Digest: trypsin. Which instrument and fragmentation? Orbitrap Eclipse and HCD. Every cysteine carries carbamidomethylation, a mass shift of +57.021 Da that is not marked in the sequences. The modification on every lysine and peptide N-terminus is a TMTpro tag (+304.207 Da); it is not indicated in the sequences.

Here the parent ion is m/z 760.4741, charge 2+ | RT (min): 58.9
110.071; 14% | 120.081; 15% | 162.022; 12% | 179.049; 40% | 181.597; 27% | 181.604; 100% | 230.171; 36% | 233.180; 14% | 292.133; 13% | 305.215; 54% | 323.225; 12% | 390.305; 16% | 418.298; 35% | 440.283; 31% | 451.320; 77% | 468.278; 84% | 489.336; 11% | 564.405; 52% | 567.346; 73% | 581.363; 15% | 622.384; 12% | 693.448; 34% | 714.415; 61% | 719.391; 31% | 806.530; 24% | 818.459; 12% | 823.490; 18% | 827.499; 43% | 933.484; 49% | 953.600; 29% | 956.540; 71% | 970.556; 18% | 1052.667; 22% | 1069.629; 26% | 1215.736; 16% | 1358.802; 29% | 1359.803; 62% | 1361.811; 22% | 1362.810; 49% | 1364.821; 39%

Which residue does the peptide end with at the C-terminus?
Lysine (K).

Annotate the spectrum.
451.32 -> y1, 564.41 -> y2, 693.45 -> y3, 806.53 -> y4, 953.60 -> y5, 1052.67 -> y6, 468.28 -> b1, 567.35 -> b2, 714.42 -> b3, 827.50 -> b4, 956.54 -> b5, 1069.63 -> b6, 440.28 -> a1, 120.08 -> F immonium, 305.22 -> cleaved tag

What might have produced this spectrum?
YVFLELK
Confidence in the match: 99%

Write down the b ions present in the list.
b1, b2, b3, b4, b5 and b6.

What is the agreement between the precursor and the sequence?
Theory gives m/z 760.4726; the error is then +1.9 ppm.